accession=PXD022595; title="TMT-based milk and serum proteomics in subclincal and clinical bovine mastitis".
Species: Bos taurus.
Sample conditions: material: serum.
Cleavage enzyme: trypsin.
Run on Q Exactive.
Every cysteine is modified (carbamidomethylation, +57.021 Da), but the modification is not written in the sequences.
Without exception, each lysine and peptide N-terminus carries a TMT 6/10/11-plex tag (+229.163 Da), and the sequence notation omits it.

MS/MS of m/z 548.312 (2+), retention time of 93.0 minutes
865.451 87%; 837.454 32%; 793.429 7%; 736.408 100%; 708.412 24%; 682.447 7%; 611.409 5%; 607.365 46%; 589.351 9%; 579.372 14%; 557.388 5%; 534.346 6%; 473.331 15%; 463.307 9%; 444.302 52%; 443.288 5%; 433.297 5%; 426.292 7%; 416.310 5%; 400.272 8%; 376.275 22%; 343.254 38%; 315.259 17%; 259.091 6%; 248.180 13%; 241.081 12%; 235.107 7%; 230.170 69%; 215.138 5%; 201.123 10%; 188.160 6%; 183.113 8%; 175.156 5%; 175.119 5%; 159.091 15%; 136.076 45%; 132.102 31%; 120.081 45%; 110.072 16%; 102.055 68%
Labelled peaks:
  132.102 y1 +L
  343.254 b1 +L
  444.302 b2 +T
  607.365 b3 +Y
  736.408 b4 +E
  865.451 b5 +E
  426.292 b2-H2O
  589.351 b3-H2O
  315.259 a1
  416.310 a2
  579.372 a3
  708.412 a4
  837.454 a5
  241.081 internal-EE-H2O
  259.091 internal-EE
  102.055 imm(E)
  136.076 imm(Y)
  230.170 intact tag
Peptide matches:
1) LTYEEVL (0.99)
Modifications: only the fixed ones; Chemical formula: C48[13C]4H83N8[15N]O16; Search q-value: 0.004; Precursor neutral mass: 1094.609 Da; Residues whose order the peaks leave open: none